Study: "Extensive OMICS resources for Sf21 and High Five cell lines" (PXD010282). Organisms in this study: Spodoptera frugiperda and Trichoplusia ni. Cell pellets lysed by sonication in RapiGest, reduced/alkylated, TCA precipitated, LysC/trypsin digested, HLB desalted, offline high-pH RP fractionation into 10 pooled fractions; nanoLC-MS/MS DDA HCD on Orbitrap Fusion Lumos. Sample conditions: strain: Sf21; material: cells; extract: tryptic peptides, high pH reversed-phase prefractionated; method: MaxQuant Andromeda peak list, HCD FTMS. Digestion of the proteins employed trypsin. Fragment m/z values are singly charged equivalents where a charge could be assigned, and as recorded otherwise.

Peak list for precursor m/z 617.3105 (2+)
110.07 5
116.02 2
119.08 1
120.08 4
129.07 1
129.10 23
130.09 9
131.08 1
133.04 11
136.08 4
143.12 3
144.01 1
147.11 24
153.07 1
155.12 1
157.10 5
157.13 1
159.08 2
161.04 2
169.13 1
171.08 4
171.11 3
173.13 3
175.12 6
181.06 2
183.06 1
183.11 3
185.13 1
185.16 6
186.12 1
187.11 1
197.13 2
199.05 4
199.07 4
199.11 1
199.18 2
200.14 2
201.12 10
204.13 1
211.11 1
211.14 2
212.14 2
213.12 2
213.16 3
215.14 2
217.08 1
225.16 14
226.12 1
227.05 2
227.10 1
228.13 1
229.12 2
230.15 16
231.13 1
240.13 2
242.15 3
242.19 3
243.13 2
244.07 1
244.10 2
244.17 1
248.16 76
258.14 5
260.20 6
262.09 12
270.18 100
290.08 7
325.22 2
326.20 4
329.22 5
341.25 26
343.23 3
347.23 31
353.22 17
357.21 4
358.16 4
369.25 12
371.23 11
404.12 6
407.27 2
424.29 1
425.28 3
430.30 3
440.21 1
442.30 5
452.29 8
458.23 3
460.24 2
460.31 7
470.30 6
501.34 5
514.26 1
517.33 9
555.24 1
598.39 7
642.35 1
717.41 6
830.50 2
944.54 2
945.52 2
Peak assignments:
- y1-H2O, 129.10
- y1-NH3, 130.09
- a1, 133.04
- y1, 147.11
- y2-H2O, 242.19
- y2, 260.20
- a2, 262.09
- b2, 290.08
- b3, 404.12
- y4, 430.30
- y5, 501.34
- y7, 717.41
- y8, 830.50
- y9, 944.54
Leading candidate: C[+57.0215]ENLTDAGLIK [good]
Calculated monoisotopic mass: 1232.6071 Da; Share of listed intensity explained: 19%; Bonds covered: 7 of 10; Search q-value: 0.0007; Protein match: F-box/LRR-repeat protein 7 isoform X1 (LOC118269629, A0A9R0EDZ5); Taxon: Spodoptera frugiperda; Precursor neutral mass: 1232.606 Da